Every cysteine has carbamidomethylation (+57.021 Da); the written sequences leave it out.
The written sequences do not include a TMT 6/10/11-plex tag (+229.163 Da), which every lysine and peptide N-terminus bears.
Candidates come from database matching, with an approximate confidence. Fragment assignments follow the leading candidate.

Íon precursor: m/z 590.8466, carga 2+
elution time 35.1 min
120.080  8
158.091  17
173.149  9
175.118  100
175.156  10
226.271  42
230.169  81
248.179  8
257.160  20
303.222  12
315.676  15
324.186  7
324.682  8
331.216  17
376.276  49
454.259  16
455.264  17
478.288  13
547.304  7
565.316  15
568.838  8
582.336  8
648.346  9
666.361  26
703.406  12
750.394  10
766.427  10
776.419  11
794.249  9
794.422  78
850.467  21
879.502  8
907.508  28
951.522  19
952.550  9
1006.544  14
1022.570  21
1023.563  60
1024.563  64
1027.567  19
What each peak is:
- Imm-F, 120.080
- y1-NH3, 158.091
- y1, 175.118
- whole tag, 230.169
- y2-NH3, 257.160
- a1, 303.222
- b1, 331.216
- b2, 478.288
- b3-H2O, 547.304
- b3, 565.316
- precursor-NH3++, 582.336
- b4-H2O, 648.346
- b4, 666.361
- y6, 703.406
- a5, 766.427
- b5-H2O, 776.419
- b5, 794.422
- y7, 850.467
- b6, 907.508
Matches:
1. TFSTQIVR, 0.99
Formula: C50[13C]4H90N13[15N]O15
Share of listed intensity explained: 54%
Bonds covered: 7 of 7
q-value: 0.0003
Organism: Homo sapiens
Observed mass: 1179.679 Da
Residues the ladder does not order: none

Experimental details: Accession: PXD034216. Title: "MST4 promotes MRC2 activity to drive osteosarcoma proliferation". The origin of the sample is Homo sapiens. Recorded for this sample: strain: SaOS-2; material: osteosarcoma cells; tmt mix: MST4 overexpression and empty vector control, three replicates each. Digestion enzyme: trypsin. The measurements used Orbitrap Fusion as the mass spectrometer and HCD for fragmentation.